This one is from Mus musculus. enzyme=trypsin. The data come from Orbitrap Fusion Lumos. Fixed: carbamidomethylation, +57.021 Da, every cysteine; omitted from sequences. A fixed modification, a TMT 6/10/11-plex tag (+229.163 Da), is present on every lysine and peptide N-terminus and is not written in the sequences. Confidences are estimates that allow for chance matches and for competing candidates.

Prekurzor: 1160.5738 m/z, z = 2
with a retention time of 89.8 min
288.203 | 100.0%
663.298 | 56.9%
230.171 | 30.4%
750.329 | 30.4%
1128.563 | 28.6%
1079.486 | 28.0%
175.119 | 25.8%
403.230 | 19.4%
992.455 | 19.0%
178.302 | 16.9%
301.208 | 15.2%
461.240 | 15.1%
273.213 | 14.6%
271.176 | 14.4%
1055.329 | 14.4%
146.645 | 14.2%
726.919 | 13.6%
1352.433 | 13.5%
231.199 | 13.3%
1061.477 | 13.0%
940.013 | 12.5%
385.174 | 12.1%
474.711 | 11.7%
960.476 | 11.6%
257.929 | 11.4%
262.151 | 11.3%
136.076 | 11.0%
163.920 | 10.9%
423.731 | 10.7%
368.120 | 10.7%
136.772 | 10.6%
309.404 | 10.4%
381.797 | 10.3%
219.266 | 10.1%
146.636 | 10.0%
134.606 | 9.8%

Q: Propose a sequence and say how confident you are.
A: ACSDSLESIPAGQVASDDLR (firm)

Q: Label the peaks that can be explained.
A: 175.12: y1; 288.20: y2; 403.23: y3; 960.48: y9; 1128.56: y11; 301.21: b1; 461.24: b2; 663.30: b4; 750.33: b5; 992.46: b7; 1079.49: b8; 271.18: y2-NH3; 1061.48: b8-H2O; 273.21: a1; 230.17: tag ion